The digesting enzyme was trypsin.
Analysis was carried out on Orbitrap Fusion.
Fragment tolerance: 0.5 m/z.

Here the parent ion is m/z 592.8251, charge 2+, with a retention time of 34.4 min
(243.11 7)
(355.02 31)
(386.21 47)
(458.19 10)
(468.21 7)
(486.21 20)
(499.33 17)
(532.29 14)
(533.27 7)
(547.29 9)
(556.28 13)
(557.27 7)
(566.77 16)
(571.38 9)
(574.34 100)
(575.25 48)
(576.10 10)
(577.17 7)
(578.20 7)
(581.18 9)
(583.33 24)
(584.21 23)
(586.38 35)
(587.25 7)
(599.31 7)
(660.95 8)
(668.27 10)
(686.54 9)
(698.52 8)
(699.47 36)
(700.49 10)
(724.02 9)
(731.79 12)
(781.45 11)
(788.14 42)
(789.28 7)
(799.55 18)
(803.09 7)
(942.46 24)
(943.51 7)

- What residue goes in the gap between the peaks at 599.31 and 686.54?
  Gap: 87.23 | Match: serine (S) | Residue mass: 87.03

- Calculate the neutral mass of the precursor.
  With 1.00728 as the proton mass, (m/z − 1.00728) × 2 = 1183.636 Da.

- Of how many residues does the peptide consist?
  10 residues in total.

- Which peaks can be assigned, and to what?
  386.21 is y3, 699.47 is y6, 586.38 is y5, 942.46 is y8, 486.21 is b4, 799.55 is b7, 499.33 is y4, 781.45 is b7-H2O, 700.49 is y6 13C, 668.27 is b6-H2O, 458.19 is a4, 686.54 is b6, 571.38 is a5, 599.31 is b5, 943.51 is y8 13C, 587.25 is y5 13C, 468.21 is b4-H2O, 243.11 is b2

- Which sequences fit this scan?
  IEGWLSIPNR 99%

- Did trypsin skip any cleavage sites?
  No site was missed.

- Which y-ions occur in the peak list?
  y3, y4, y5, y6 and y8.

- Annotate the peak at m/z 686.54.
  m/z: 686.54 | Ion: b6 | Description: the first 6 residues (IEGWLS), charge 1+